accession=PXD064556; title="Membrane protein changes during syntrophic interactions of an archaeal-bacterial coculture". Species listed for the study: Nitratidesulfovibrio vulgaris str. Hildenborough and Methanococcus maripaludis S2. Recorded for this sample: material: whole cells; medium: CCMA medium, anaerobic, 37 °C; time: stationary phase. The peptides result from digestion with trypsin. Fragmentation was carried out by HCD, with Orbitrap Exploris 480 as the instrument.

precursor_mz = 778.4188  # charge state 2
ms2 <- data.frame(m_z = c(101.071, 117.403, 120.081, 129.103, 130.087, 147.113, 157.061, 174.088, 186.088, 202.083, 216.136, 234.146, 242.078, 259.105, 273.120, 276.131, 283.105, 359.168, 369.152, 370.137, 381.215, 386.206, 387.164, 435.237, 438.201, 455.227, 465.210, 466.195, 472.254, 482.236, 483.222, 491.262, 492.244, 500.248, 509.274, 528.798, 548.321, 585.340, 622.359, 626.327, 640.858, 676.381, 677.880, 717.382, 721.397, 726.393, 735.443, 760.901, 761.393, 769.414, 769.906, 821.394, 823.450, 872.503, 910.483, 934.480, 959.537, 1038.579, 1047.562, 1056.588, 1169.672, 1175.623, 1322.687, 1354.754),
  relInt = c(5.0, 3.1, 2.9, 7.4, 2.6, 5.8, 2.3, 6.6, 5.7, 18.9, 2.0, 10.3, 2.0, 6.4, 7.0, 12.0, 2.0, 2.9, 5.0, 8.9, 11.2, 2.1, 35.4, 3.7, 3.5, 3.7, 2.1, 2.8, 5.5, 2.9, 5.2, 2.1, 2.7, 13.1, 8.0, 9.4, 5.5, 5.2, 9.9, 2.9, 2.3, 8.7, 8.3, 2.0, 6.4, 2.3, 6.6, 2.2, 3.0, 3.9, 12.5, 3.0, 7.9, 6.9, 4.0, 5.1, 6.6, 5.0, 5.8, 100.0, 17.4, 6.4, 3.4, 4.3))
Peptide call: NSGQLPSHLLQFSK
Estimated probability: 0.99
Theoretical neutral mass: 1554.8154 Da
Mass error: +4.9 ppm
Explained intensity: 89%
Cleavages seen: 13 of 13
Source protein: Pre-heme d1 synthase (DVU_0857, Q72DS2)
Position in protein: 23-36
Protein's organism: Nitratidesulfovibrio vulgaris
Fragment annotation: 101.071: immonium Q, 120.081: immonium F, 129.103: y1-H2O, 130.087: y1-NH3, 147.113: y1, 174.088: a2, 186.088: int. GQ, 202.083: b2, 216.136: y2-H2O, 234.146: y2, 242.078: b3-NH3, 259.105: b3, 273.120: int. SGQ, 359.168: a4, 369.152: b4-H2O, 370.137: b4-NH3, 381.215: y3, 386.206: int. SGQL, 387.164: b4, 435.237: int. LPSH, 472.254: a5, 482.236: b5-H2O, 483.222: b5-NH3, 491.262: y4-H2O, 492.244: y4-NH3, 500.248: b5, 509.274: y4, 528.798: y9 2+, 548.321: int. PSHLL, 585.340: y10 2+, 622.359: y5, 640.858: y11-NH3 2+, 676.381: int. PSHLLQ, 677.880: y12 2+, 721.397: y13 2+, 735.443: y6, 769.414: precursor-H2O 2+, 769.906: precursor-NH3 2+, 821.394: b8, 872.503: y7, 934.480: b9, 959.537: y8, 1038.579: y9-H2O, 1047.562: b10, 1056.588: y9, 1169.672: y10, 1175.623: b11, 1322.687: b12, 1354.754: y12